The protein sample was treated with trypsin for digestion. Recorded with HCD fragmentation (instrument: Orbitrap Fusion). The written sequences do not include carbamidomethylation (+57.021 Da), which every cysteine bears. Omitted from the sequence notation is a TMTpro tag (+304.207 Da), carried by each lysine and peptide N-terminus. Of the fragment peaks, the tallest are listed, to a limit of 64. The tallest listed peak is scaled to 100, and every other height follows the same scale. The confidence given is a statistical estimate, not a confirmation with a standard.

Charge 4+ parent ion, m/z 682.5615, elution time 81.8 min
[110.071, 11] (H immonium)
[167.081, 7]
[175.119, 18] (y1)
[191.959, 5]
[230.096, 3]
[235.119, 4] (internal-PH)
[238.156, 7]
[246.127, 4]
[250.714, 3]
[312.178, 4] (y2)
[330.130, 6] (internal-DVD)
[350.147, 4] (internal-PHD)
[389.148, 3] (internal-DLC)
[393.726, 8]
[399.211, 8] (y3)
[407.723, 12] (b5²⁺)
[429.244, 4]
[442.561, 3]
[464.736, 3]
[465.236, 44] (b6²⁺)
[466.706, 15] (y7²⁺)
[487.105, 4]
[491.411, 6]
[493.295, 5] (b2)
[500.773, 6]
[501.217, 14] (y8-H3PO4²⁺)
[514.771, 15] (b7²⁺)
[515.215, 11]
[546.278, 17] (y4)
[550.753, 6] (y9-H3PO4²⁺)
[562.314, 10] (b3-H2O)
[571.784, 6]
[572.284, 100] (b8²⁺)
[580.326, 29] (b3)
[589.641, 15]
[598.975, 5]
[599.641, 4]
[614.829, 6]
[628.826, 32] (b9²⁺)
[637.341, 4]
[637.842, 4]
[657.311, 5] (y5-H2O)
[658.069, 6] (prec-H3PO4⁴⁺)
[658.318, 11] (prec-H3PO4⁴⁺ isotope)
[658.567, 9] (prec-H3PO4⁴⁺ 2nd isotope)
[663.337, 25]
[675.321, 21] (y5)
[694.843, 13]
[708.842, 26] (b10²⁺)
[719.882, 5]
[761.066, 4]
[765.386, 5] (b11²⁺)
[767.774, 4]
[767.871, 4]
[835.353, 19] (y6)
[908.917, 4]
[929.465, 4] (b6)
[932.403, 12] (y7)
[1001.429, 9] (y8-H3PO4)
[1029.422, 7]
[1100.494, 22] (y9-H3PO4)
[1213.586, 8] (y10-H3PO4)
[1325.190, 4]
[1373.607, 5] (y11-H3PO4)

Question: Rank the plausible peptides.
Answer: STSPHDVDLCLVS(ph)PCEFSHR
Certainty: confident
Other candidates: n/a